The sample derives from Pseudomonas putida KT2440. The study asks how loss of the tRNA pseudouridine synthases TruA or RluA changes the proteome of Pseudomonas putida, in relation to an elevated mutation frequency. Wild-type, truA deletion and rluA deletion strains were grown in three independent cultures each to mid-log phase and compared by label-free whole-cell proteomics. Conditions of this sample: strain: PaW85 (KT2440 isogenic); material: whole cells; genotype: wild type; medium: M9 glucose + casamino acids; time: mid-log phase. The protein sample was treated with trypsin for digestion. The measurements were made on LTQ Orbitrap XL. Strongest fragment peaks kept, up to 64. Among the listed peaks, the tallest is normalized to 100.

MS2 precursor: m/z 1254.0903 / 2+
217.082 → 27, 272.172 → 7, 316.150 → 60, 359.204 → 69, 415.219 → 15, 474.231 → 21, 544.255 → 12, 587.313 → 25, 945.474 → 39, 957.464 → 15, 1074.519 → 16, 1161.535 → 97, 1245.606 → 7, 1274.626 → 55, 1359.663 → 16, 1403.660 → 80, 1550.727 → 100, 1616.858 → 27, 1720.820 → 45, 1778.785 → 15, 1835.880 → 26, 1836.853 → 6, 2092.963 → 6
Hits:
- SEVVEQDGLFELSEGSDVLDSPR	almost certain
Elemental formula: C106H167N27O43
Mass error: -2.0 ppm
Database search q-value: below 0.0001
Order not fixed by the main ion series: S1-E2, G8-L9, G15-V18, P22-R23
What each peak is: b2 at 217.082, y2 at 272.172, b3 at 316.150, y3 at 359.204, b4 at 415.219, y4 at 474.231, b5 at 544.255, y5 at 587.313, y9 at 945.474, b9 at 957.464, y10 at 1074.519, y11 at 1161.535, y12 at 1274.626, y13 at 1403.660, y14 at 1550.727, y16 at 1720.820, y17 at 1835.880, y19 at 2092.963